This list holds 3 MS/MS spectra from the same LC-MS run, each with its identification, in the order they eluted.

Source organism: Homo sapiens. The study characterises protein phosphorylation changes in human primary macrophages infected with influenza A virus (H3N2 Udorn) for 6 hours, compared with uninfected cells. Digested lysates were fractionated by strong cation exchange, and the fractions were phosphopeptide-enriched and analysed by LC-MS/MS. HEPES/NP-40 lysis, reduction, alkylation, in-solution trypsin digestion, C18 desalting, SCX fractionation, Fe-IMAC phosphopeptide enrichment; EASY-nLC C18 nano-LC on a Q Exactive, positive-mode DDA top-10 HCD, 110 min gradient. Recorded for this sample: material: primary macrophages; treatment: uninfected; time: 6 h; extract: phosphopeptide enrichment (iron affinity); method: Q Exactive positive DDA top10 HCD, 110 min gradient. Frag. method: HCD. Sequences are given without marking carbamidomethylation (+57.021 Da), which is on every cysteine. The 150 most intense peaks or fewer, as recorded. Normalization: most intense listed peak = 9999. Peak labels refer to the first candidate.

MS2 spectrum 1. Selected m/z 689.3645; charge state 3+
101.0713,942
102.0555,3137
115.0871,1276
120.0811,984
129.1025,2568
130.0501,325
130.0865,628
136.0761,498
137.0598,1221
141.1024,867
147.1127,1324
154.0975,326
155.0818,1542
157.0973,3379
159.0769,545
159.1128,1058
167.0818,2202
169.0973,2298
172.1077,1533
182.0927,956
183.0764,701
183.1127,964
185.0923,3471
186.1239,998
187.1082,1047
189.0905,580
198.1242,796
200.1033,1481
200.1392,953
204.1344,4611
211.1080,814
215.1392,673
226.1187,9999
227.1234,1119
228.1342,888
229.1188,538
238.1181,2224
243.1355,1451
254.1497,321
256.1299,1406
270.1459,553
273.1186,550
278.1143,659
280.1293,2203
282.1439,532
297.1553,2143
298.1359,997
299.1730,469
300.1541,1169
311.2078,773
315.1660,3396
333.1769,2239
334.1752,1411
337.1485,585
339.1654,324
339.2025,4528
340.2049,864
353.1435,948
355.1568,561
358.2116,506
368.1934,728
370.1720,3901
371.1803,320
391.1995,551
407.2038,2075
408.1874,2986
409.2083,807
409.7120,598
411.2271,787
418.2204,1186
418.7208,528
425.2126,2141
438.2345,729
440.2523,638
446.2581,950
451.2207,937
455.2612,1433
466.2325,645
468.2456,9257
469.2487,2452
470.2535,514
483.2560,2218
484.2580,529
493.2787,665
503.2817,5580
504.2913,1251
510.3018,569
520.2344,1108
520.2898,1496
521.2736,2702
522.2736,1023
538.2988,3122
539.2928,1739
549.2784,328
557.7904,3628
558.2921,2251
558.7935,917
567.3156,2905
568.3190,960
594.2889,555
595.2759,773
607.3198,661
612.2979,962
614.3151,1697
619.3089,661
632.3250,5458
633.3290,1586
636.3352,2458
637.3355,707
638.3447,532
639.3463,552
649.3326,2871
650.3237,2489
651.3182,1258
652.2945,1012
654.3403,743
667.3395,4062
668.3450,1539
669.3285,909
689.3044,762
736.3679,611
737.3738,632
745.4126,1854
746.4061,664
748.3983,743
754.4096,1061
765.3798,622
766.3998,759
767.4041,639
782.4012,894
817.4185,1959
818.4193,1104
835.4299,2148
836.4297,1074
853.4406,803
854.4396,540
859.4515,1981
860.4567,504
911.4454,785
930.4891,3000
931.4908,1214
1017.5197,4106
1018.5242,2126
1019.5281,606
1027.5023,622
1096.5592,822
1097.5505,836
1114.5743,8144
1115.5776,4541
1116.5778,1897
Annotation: y1 (147.1127) | y2 (204.1344) | y3 (333.1769) | y4 (446.2581) | y5 (503.2817) | y6 (632.3250) | y7 (745.4126) | y8 (859.4515) | y9 (930.4891) | y10 (1017.5197) | y11 (1114.5743) | y11(2+) (557.7904) | y12(2+) (607.3198) | b2 (200.1033) | b3 (297.1553) | b4 (425.2126) | b5 (538.2988) | b6 (667.3395) | b8 (853.4406) | y1-H2O (129.1025) | y1-NH3 (130.0865) | y2-H2O (186.1239) | y2-NH3 (187.1082) | y3-H2O (315.1660) | y6-H2O (614.3151) | y11-H2O (1096.5592) | y11-NH3 (1097.5505) | y11-NH3(2+) (549.2784) | b2-H2O (182.0927) | b2-NH3 (183.0764) | b3-NH3 (280.1293) | b4-H2O (407.2038) | b4-NH3 (408.1874) | b5-H2O (520.2898) | b5-NH3 (521.2736) | b6-H2O (649.3326) | b7-H2O (748.3983) | b8-H2O (835.4299) | a1 (101.0713) | a2 (172.1077) | a5 (510.3018) | a6 (639.3463) | int AP-CO (141.1024) | int PS-CO (157.0973) | int SA (159.0769) | int PS-H2O (167.0818) | int AP (169.0973) | int PS (185.0923) | int PQ-CO (198.1242) | int NI-CO (200.1392) | int EV-H2O (211.1080) | int LE-CO (215.1392) | int PQ (226.1187) | int NI (228.1342) | int EV (229.1188) | int PSA-H2O (238.1181) | int LE (243.1355) | int PSA (256.1299) | int SAN (273.1186) | int IEG-H2O (282.1439) | int ANI (299.1730) | int IEG (300.1541) | int PQL (339.2025) | int PSAN (370.1720) | int PQLE (468.2456) | int PSANI (483.2560) | int PQLEV (567.3156) | int PSANIE (612.2979) | imm E (102.0555) | int PQ 13C (227.1234) | int PQL 13C (340.2049) | int PQLE 13C (469.2487) | int PQLE 13C2 (470.2535) | int PSANI 13C (484.2580) | b5-NH3 13C (522.2736) | y11(2+) 13C (558.2921) | y11(2+) 13C2 (558.7935) | int PQLEV 13C (568.3190) | y6 13C (633.3290) | b6 13C (668.3450) | b8-H2O 13C (836.4297) | b8 13C (854.4396) | y8 13C (860.4567) | y9 13C (931.4908) | y10 13C (1018.5242) | y10 13C2 (1019.5281) | y11 13C (1115.5776) | y11 13C2 (1116.5778)
Candidate sequences:
1. QAPQLEVSVPSANIEGLEGK (very high)
PTMs: none
Share of listed intensity explained: 77%
Taxon: Homo sapiens
Order not fixed by the main ion series: Q1-A2, V7-S8

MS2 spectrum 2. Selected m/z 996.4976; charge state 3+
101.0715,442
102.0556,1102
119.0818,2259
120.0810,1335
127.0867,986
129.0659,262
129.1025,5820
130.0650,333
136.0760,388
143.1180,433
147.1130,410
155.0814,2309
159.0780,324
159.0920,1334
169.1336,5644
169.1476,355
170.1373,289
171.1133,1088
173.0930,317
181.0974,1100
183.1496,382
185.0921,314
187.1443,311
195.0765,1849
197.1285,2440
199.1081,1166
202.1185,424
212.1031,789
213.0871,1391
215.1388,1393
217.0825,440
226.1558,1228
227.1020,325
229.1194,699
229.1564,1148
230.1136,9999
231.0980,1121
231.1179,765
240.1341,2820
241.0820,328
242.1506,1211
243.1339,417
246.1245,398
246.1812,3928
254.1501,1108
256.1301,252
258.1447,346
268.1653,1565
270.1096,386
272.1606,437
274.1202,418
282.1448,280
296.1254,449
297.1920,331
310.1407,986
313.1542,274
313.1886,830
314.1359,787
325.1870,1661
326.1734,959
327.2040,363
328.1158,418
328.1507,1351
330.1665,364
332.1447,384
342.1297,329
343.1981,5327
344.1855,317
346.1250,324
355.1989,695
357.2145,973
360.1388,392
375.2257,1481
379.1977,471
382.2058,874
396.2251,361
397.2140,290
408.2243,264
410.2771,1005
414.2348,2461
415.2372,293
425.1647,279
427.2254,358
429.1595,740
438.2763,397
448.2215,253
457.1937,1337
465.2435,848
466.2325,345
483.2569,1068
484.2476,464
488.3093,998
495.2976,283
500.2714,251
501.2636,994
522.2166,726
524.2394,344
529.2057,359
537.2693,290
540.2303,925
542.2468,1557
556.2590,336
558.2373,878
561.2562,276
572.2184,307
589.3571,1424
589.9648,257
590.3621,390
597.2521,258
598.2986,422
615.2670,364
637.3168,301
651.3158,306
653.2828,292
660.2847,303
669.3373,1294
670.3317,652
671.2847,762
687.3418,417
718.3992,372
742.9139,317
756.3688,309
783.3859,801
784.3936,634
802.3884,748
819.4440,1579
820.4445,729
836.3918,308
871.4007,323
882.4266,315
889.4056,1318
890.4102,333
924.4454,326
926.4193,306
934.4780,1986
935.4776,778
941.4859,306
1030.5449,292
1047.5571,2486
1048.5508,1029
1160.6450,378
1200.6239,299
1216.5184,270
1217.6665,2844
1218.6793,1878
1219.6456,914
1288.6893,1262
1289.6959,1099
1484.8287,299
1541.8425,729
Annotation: y2 (246.1812) | y3 (375.2257) | y4 (488.3093) | y5 (589.3571) | y6 (718.3992) | y7 (819.4440) | y8 (934.4780) | y9 (1047.5571) | y10 (1160.6450) | y11 (1217.6665) | y12 (1288.6893) | y14 (1484.8287) | y14(2+) (742.9139) | y15 (1541.8425) | y25(3+) (882.4266) | b2 (230.1136) | b3 (343.1981) | b4 (414.2348) | b5 (501.2636) | b6 (687.3418) | b8 (889.4056) | y2-NH3 (229.1564) | y3-H2O (357.2145) | y9-NH3 (1030.5449) | y11-NH3 (1200.6239) | b2-H2O (212.1031) | b2-NH3 (213.0871) | b3-H2O (325.1870) | b3-NH3 (326.1734) | b4-H2O (396.2251) | b4-NH3 (397.2140) | b5-H2O (483.2569) | b5-NH3 (484.2476) | b6-H2O (669.3373) | b7-H2O (756.3688) | b8-H2O (871.4007) | a2 (202.1185) | int GP-CO (127.0867) | int AG (129.0659) | int VA-CO (143.1180) | int GP (155.0814) | int AS (159.0780) | int PV-CO (169.1336) | int VA (171.1133) | int PT-H2O (181.0974) | int TL-CO (187.1443) | int PV (197.1285) | int PT (199.1081) | int TL (215.1388) | int DT (217.0825) | int LD (229.1194) | int TE (231.0980) | int EK-H2O (240.1341) | int QL (242.1506) | int LE (243.1339) | int SW-CO (246.1245) | int GPV (254.1501) | int TGP (256.1301) | int EK (258.1447) | int PVA (268.1653) | int LAS (272.1606) | int SW (274.1202) | int DPT-H2O (296.1254) | int PTE-H2O (310.1407) | int QLA (313.1886) | int DPT (314.1359) | int DTE-H2O (328.1158) | int PTE (328.1507) | int LDT (330.1665) | int TET (332.1447) | int TEE-H2O (342.1297) | int DTE (346.1250) | int TGPV (355.1989) | int TEE (360.1388) | int PTEE (457.1937) | int PTEET (558.2373) | int PTEETG (615.2670) | imm Q (101.0715) | imm E (102.0556) | imm W (159.0920) | int PV-CO 13C (170.1373) | b2 13C (231.1179) | b4 13C (415.2372) | y5 13C (590.3621) | y7 13C (820.4445) | b8 13C (890.4102) | y8 13C (935.4776) | y11 13C (1218.6793) | y12 13C (1289.6959)
Candidate sequences:
1. TQLASWSDPTEETGPVAGILDTETLEKV (very high)
PTMs: none
Share of listed intensity explained: 73%
Taxon: Homo sapiens
Order not fixed by the main ion series: T1-Q2, S7-D8, P9-T13, P15-V16, K27-V28

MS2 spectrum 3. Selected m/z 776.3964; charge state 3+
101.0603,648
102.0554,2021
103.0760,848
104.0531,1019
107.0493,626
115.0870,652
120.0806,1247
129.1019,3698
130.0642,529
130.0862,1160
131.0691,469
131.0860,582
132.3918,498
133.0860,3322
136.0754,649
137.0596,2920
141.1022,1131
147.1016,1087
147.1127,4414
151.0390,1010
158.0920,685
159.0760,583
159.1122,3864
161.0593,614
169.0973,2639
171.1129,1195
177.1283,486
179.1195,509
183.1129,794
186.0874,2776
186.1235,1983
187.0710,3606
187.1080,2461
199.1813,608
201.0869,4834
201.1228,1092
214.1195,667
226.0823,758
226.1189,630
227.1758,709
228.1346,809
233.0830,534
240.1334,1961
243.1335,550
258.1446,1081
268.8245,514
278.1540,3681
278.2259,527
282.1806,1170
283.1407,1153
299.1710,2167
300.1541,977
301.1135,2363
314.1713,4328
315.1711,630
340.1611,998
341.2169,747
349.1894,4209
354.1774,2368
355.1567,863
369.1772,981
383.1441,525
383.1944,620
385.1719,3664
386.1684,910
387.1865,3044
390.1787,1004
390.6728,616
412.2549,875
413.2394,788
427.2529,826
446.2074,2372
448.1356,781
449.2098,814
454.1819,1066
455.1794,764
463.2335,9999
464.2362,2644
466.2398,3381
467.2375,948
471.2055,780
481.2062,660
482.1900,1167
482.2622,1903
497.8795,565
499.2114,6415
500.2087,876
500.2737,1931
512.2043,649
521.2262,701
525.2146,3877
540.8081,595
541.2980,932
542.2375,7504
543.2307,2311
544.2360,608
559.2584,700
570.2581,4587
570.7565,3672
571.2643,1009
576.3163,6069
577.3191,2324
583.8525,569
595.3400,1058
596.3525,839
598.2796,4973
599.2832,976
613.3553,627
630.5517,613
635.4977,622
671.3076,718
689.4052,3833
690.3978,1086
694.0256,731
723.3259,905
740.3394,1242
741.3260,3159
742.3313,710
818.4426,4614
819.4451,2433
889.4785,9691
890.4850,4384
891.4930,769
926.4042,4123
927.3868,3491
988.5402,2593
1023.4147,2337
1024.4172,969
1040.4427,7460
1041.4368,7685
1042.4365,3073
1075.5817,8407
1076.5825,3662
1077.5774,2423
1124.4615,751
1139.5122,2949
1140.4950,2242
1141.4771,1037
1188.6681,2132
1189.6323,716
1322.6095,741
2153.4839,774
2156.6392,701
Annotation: y1 (147.1127) | y2 (278.1540) | y3 (349.1894) | y4 (463.2335) | y5 (576.3163) | y6 (689.4052) | y7 (818.4426) | y8 (889.4785) | y9 (988.5402) | y10 (1075.5817) | y11 (1188.6681) | b2 (169.0973) | b3 (240.1334) | b4 (354.1774) | b6 (542.2375) | b8 (740.3394) | b10 (926.4042) | b11 (1040.4427) | b12 (1139.5122) | y1-H2O (129.1019) | y1-NH3 (130.0862) | y4-NH3 (446.2074) | b6-NH3 (525.2146) | b11-NH3 (1023.4147) | b14-NH3 (1322.6095) | a2 (141.1022) | int AN-CO (158.0920) | int TG (159.0760) | int SV-CO (159.1122) | int VA (171.1129) | int IS-H2O (183.1129) | int AN (186.0874) | int NV-CO (186.1235) | int GE (187.0710) | int SV (187.1080) | int LI-CO (199.1813) | int AE (201.0869) | int IS (201.1228) | int NV (214.1195) | int LI (227.1758) | int IN (228.1346) | int EL (243.1335) | int SVA (258.1446) | int PAN (283.1407) | int INA (299.1710) | int VAE (300.1541) | int GEN (301.1135) | int AEL (314.1713) | int PANG (340.1611) | int LIN (341.2169) | int PTGE (385.1719) | int SVAE (387.1865) | int LINA (412.2549) | int VAEL (413.2394) | int AELI (427.2529) | int PTGEN (499.2114) | int PTGENV (598.2796) | imm E (102.0554) | imm M (104.0531) | y4 13C (464.2362) | y5 13C (577.3191) | int PTGENV 13C (599.2832) | y7 13C (819.4451) | y8 13C (890.4850) | y8 13C2 (891.4930) | b11-NH3 13C (1024.4172) | y10 13C (1076.5825) | y10 13C2 (1077.5774)
Candidate sequences:
1. APANGMPTGENVISVAELINAMK (very high)
PTMs: none
Share of listed intensity explained: 68%
Taxon: Homo sapiens
Order not fixed by the main ion series: A1-P2, G5-M6, P7-T8, G9-E10